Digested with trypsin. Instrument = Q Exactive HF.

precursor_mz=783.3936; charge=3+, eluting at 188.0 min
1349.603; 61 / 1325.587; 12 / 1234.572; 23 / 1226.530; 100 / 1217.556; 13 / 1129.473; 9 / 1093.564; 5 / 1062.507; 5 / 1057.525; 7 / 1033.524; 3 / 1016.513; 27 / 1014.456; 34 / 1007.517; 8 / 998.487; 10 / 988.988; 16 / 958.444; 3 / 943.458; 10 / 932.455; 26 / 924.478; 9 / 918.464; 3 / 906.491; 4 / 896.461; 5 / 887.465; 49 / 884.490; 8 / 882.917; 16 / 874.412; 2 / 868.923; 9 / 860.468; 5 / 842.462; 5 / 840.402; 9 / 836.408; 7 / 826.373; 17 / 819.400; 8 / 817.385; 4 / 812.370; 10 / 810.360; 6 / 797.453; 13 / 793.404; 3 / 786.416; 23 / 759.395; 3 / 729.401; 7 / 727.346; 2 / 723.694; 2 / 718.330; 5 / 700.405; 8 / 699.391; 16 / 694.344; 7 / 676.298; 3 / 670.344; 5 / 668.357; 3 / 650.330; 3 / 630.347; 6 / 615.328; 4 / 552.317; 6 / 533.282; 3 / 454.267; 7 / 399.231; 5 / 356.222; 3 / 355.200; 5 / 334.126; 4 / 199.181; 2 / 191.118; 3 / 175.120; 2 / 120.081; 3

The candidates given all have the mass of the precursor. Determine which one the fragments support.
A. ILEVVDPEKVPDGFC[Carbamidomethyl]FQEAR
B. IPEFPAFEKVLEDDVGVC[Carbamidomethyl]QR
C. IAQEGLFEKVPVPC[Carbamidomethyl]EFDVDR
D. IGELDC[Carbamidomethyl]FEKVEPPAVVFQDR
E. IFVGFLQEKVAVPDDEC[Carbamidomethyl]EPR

A, ILEVVDPEKVPDGFC[Carbamidomethyl]FQEAR. In terms of matched b and y ions, the counts are 10 for A, 2 for B, 3 for C, 1 for D and 1 for E.

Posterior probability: 0.99
Marked peaks:
* 175.120 = y1
* 650.330 = y5
* 810.360 = y6
* 1014.456 = y8
* 1129.473 = y9
* 1226.530 = y10
* 1325.587 = y11
* 727.346 = y12++
* 840.402 = y14++
* 356.222 = b3
* 718.330 = y12-H2O++
* 199.181 = a2
* 355.200 = int PEK
* 454.267 = int PEKV
* 120.081 = imm(F)